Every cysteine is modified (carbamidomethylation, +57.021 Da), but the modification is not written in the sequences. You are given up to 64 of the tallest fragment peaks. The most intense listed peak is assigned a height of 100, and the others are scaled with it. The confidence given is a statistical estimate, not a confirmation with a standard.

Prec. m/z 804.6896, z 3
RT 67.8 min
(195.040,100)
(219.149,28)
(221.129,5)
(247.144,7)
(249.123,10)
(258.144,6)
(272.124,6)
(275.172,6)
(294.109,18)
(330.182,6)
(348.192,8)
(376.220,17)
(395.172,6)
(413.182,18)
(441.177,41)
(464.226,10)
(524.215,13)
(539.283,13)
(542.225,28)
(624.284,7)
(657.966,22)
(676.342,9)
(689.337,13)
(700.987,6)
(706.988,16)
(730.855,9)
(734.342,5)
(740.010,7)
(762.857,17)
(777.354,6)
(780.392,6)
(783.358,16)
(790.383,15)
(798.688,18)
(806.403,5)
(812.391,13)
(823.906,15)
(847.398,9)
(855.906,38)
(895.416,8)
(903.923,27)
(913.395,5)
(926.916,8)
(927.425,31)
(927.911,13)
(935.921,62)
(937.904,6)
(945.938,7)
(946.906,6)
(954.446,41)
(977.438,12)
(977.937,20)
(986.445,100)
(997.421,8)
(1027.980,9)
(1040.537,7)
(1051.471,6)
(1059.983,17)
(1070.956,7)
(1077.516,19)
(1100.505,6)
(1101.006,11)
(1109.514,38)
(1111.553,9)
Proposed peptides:
#1 GDVFTCSVM(+15.99)HEALHNHYTQK + a sodium ion in place of a proton (+21.982 Da) (site open) (90%)
Measured neutral mass: 2411.047 Da
Annotation: 275.172 is y2, 376.220 is y3, 539.283 is y4, 676.342 is y5, 790.383 is y6, 464.226 is y7 2+, 1040.537 is y8, 689.337 is y11 2+, 762.857 is y12 2+, 812.391 is y13 2+, 855.906 is y14 2+, 935.921 is y15 2+, 986.445 is y16 2+, 1059.983 is y17 2+, 706.988 is y17 3+, 1109.514 is y18 2+, 740.010 is y18 3+, 195.040 is b2, 294.109 is b3, 441.177 is b4, 542.225 is b5, 258.144 is y2-NH3, 730.855 is y12-CH4SO 2+, 780.392 is y13-CH4SO 2+, 823.906 is y14-CH4SO 2+, 847.398 is y14-NH3 2+, 903.923 is y15-CH4SO 2+, 926.916 is y15-H2O 2+, 954.446 is y16-CH4SO 2+, 977.438 is y16-H2O 2+, 977.937 is y16-NH3 2+, 1027.980 is y17-CH4SO 2+, 1051.471 is y17-NH3 2+, 1077.516 is y18-CH4SO 2+, 1100.505 is y18-H2O 2+, 1101.006 is y18-NH3 2+, 524.215 is b5-H2O, 413.182 is a4, 783.358 is prec-CH4SO 3+, 798.688 is prec-H2O 3+, 219.149 is internal VF-CO, 221.129 is internal FT-CO, 247.144 is internal VF, 249.123 is internal FT, 330.182 is internal VFT-H2O, 348.192 is internal VFT

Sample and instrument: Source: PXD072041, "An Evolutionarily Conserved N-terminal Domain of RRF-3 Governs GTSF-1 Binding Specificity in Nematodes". Organisms in this study: Caenorhabditis briggsae and Pristionchus pacificus. The study tests whether the nematode GTSF-1 binds the RNA-dependent RNA polymerase RRF-3, rather than PIWI, across nematode species, and maps the binding domain. Immunoprecipitation with mass spectrometry of GTSF-1 from gravid adult lysates of C. briggsae and P. pacificus was compared with rabbit IgG control pull-downs or gtsf-1 deletion animals, with 4 biological replicates. Sample conditions: material: whole animals (gravid adults); genotype: wild type; treatment: IgG control (rabbit IgG); time: adult; extract: immunoprecipitation. Protease used: trypsin. Fragmentation: HCD; instrument: Q Exactive Plus.